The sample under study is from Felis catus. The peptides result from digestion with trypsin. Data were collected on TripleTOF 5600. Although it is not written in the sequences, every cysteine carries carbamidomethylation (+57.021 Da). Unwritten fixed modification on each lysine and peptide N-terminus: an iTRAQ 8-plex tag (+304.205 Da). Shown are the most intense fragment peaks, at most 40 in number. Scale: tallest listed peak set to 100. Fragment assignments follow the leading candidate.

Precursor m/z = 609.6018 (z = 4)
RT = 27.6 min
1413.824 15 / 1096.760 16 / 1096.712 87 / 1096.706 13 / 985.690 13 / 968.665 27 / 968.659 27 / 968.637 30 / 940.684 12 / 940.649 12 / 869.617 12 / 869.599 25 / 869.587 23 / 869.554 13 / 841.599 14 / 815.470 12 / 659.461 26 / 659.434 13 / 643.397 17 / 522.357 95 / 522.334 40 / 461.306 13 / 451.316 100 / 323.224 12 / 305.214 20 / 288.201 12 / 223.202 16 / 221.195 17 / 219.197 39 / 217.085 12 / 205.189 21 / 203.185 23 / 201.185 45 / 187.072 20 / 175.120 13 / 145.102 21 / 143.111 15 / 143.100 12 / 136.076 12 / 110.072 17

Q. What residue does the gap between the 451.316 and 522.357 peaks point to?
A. Subtraction gives 71.041, which matches the residue mass of alanine (A) (71.037).

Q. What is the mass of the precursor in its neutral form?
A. 2434.378 Da [(m/z − 1.00728) × 4].

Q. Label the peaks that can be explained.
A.
y1 +K: 451.316
y2 +A: 522.357
b1 +R: 461.306
b3 +VV: 659.461
b5 +PL: 869.587
b6 +V: 968.659
b7 +Q: 1096.712
b10 +MGE: 1413.824
a5: 841.599
cleaved tag: 305.214

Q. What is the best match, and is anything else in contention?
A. RVVPLVQMGETDANVAK - 0.99

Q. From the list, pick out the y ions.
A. y1 and y2.

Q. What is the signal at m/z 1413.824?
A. The m/z 1413.824 peak is b10, meaning the first 10 residues (RVVPLVQMGE), charge 1+.

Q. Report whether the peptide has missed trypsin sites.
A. 1, namely after R1.